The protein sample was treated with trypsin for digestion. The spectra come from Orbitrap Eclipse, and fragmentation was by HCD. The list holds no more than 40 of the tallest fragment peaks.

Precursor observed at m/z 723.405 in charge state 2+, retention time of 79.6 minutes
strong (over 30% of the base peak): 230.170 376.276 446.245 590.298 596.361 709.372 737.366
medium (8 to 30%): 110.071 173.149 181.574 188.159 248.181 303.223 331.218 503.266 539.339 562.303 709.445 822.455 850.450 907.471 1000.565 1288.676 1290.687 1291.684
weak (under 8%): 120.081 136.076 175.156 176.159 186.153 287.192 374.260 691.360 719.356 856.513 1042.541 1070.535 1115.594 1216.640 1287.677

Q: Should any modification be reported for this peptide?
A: Yes, modified as follows: a TMT 6/10/11-plex tag on the N-terminus and a TMT 6/10/11-plex tag on K9.

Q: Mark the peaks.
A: 376.276 = y1; 539.339 = y2; 596.361 = y3; 709.445 = y4; 856.513 = y5; 1000.565 = y7; 1115.594 = y8; 331.218 = b1; 446.245 = b2; 503.266 = b3; 590.298 = b4; 737.366 = b5; 850.450 = b6; 907.471 = b7; 1070.535 = b8; 719.356 = b5-H2O; 303.223 = a1; 562.303 = a4; 709.372 = a5; 822.455 = a6; 1042.541 = a8; 120.081 = imm F; 136.076 = imm Y; 230.170 = tag ion

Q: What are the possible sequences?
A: [+229.1629]-TDGSFIGYK[+229.1629]
Confidence: confident

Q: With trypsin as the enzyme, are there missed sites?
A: No.

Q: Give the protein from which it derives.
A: RAC-gamma serine/threonine-protein kinase (Akt3, Q9WUA6), residues 31 to 39.